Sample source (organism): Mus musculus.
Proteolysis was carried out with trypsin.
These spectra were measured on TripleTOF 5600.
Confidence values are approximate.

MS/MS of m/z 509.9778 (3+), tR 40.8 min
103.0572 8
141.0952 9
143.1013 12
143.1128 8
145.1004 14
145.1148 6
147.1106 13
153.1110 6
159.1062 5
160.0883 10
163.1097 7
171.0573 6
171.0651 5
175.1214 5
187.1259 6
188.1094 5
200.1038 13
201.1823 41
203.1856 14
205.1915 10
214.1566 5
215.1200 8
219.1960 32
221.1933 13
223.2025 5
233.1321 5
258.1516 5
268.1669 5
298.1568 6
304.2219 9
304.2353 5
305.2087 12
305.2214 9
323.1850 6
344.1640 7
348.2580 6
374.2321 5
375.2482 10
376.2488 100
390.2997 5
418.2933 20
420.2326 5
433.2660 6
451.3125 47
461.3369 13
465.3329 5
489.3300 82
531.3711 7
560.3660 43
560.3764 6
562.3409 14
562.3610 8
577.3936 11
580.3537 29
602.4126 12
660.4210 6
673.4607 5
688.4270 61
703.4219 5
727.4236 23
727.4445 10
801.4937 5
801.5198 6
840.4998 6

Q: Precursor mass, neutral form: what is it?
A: (m/z − 1.00728) × 3 = 1526.912 Da.

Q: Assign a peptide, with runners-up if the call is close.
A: [+304.2054]-AIAQLFEK[+304.2054]
Reliability: firm
Other candidates: -

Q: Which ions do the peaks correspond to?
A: 305.2087 = cleaved tag | 348.2580 = a1 | 376.2488 = b1 | 451.3125 = y1 | 461.3369 = a2 | 489.3300 = b2 | 560.3660 = b3 | 562.3409 = y2-H2O | 580.3537 = y2 | 688.4270 = b4 | 727.4236 = y3 | 801.5198 = b5 | 840.4998 = y4

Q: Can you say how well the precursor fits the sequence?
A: Calculation gives m/z 509.9833, hence an error of -10.9 ppm.